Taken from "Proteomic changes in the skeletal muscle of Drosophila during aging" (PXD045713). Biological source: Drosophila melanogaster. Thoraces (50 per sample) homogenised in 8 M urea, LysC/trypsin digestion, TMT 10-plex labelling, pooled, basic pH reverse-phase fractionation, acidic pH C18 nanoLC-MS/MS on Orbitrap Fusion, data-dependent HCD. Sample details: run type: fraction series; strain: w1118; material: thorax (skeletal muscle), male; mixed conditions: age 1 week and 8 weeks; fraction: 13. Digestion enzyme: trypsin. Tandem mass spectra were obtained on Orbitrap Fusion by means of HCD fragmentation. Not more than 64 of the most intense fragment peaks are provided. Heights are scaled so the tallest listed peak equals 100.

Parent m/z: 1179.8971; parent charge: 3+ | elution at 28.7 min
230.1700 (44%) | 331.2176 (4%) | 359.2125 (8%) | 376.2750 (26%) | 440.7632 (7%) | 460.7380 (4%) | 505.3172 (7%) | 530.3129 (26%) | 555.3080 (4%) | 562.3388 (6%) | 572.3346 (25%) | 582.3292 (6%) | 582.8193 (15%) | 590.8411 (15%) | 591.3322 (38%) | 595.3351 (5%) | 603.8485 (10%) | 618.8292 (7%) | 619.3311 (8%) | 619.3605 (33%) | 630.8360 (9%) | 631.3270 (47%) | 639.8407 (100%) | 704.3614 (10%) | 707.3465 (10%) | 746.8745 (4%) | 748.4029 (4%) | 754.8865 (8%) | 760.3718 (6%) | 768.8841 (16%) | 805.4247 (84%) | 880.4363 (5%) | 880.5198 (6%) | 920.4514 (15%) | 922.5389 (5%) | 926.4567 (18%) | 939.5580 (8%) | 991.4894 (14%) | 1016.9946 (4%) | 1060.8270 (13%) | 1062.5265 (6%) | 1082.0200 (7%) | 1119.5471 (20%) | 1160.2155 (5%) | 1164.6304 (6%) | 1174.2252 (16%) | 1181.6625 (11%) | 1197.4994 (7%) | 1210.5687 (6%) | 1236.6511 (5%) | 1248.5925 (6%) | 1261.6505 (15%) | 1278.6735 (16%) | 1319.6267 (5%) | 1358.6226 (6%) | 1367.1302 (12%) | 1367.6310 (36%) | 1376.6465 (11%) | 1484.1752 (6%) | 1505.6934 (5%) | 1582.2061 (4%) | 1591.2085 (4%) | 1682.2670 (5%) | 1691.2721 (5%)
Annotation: cleaved tag at 230.1700, a1 at 331.2176, b1 at 359.2125, y1 at 376.2750, y2 at 505.3172, b3-NH3 at 555.3080, y3 at 562.3388, b3 at 572.3346, b9++ at 582.3292, y4 at 619.3605, b10-H2O++ at 630.8360, b10-NH3++ at 631.3270, b10++ at 639.8407, b11++ at 704.3614, y5 at 748.4029, b12-NH3++ at 760.3718, b12++ at 768.8841, y6 at 805.4247, y7 at 920.4514, b6 at 922.5389, y8 at 991.4894, b18++ at 1016.9946, y9 at 1062.5265, y10 at 1119.5471, precursor-NH3+++ at 1174.2252, y11 at 1248.5925, b10-NH3 at 1261.6505, b10 at 1278.6735, y12 at 1319.6267, b26++ at 1367.1302, b26++ M+1 at 1367.6310, y13 at 1376.6465, y14 at 1505.6934
Possible identities:
1. (tmt)-EGRPPRPSGDEEPAAAGEEGAEGAADGEGGEK(tmt) (0.99)
Modified residues: a TMT 6/10/11-plex tag on the N-terminus and a TMT 6/10/11-plex tag on K32
Monoisotopic mass: 3536.6657 Da
Matched intensity: 69%
Bond coverage: 21 of 31
Taxon: Drosophila melanogaster